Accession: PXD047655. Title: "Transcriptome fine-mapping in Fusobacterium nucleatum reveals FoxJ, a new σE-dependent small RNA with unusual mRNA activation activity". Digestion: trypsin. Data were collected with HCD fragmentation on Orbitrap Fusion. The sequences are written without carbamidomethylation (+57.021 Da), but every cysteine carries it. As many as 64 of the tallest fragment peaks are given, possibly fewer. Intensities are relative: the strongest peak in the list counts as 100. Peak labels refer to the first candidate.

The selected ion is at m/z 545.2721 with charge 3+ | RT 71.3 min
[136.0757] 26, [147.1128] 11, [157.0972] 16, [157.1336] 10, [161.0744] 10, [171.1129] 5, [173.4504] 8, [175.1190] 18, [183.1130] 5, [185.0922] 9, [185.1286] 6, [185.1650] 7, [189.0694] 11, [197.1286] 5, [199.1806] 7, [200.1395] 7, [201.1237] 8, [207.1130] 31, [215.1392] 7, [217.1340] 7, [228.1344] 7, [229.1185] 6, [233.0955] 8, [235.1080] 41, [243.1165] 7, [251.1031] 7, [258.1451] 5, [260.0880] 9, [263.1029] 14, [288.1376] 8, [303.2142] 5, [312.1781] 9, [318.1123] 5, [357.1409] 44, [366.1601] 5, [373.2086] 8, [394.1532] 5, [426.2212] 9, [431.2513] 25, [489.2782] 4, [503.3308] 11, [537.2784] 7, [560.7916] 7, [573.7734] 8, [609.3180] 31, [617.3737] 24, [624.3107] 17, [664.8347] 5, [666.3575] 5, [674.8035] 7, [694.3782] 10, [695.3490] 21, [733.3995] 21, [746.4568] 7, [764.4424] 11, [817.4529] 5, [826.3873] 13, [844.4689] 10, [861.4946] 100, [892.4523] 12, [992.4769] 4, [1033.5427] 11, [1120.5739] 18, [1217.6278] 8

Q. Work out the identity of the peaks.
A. 147.1128 y1; 303.2142 y2; 503.3308 y4; 617.3737 y5; 764.4424 y6; 861.4946 y7; 431.2513 y7²⁺; 1033.5427 y9; 1120.5739 y10; 560.7916 y10²⁺; 1217.6278 y11; 609.3180 y11²⁺; 157.0972 b2; 288.1376 b3; 200.1395 y3-NH3²⁺; 844.4689 y7-NH3; 664.8347 y12-H2O²⁺; 260.0880 int SGD; 318.1123 int GME; 357.1409 int PSGD

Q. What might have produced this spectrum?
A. VGMEPSGDPFNSIRK
Confidence in the match: high

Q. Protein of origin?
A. Glutaminase (glsA, Q8RDV3), residues 84 to 98.

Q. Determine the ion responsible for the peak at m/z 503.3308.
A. The signal at m/z 503.3308 is annotated y4: the last 4 residues (SIRK), charge 1+.

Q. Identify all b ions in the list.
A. b2 and b3.